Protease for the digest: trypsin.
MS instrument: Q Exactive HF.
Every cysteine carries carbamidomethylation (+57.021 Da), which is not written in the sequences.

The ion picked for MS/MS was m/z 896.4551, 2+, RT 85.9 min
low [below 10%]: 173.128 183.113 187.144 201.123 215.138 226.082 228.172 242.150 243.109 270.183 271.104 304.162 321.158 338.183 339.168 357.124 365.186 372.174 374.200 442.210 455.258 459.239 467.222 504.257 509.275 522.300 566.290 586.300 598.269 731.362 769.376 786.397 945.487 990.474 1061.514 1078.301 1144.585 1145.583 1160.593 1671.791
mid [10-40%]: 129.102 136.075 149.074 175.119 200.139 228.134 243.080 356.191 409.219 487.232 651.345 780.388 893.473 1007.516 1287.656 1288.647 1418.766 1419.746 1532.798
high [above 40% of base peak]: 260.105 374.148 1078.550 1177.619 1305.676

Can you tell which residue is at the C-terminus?
That is arginine (R).

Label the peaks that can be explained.
175.119	y1
338.183	y2
409.219	y3
522.300	y4
651.345	y5
780.388	y6
893.473	y7
1007.516	y8
504.257	y8++
1078.550	y9
1177.619	y10
1305.676	y11
1418.766	y12
1532.798	y13
260.105	b2
374.148	b3
487.232	b4
321.158	y2-NH3
1061.514	y9-NH3
1160.593	y10-NH3
1287.656	y11-H2O
1288.647	y11-NH3
243.080	b2-NH3
357.124	b3-NH3
598.269	b5-NH3
459.239	a4
200.139	internal NL-CO
228.134	internal NL
242.150	internal LQ
243.109	internal QN
356.191	internal QNL
372.174	internal LEE
455.258	internal NLQV
136.075	Y immonium

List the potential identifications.
MQNLQVANLEEIAYR
Confidence in the match: 0.99

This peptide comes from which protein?
Glucose-1-phosphate thymidylyltransferase (rmlA, P95778), residues 243 to 257.

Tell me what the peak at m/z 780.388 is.
Peak at m/z 780.388, assigned y6: the last 6 residues (EEIAYR), charge 1+.

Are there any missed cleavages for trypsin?
None.

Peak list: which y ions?
y1, y2, y3, y4, y5, y6, y7, y8, y9, y10, y11, y12 and y13.